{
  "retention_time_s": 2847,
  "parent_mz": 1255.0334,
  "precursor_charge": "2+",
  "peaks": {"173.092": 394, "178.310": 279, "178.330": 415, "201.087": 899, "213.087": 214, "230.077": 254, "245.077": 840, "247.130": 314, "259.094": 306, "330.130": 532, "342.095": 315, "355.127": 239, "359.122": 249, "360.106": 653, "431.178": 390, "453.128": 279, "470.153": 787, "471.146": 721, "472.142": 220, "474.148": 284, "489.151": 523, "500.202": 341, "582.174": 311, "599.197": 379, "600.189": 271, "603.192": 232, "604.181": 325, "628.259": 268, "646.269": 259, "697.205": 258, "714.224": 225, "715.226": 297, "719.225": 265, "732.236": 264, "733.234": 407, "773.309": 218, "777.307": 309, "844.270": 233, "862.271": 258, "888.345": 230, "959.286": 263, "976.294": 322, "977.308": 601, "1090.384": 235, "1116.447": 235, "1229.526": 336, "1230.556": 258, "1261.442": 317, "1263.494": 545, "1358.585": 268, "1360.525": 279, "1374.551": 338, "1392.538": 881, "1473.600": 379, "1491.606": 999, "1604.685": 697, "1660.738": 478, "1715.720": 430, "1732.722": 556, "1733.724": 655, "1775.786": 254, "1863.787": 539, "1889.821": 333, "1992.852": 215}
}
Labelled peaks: 247.130 = y_2 +DL | 1263.494 = y_10 | 1392.538 = y_11 +E | 1491.606 = y_12 +V | 1604.685 = y_13 +L | 1732.722 = y_14 +Q | 1863.787 = y_15 +M | 201.087 = b_2 +AE | 330.130 = b_3 +E | 431.178 = b_4 +T | 646.269 = b_6 +SQ | 777.307 = b_7 +M | 1660.738 = b_14 | 1889.821 = b_16 +ND | 1090.384 = y_9-NH3 | 1374.551 = y_11-H2O | 1473.600 = y_12-H2O | 1715.720 = y_14-NH3 | 500.202 = b_5-H2O | 628.259 = b_6-H2O | 888.345 = b_8-NH3 | 1229.526 = b_11-NH3 | 173.092 = a_2 | 230.077 = int. ND | 245.077 = int. DE | 259.094 = int. EE | 342.095 = int. DED-H2O | 359.122 = int. END | 360.106 = int. DED | 474.148 = int. NDED | 1733.724 = y_14 isotope
Suggested sequence: AEETSQMQLVEREENDEDEDL - 99%
Modifications: none; Elemental formula: C99H157N27O47S; Error: +3.1 ppm; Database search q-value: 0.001; Cleavage: one end was not made by the enzyme

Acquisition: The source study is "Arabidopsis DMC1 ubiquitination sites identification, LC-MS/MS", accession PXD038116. The sample: organism: Arabidopsis thaliana; material: recombinant DMC1 protein purified from Escherichia coli; treatment: in vitro ubiquitination assay. Proteins were digested with trypsin. Note that the instrument was Orbitrap Fusion Lumos.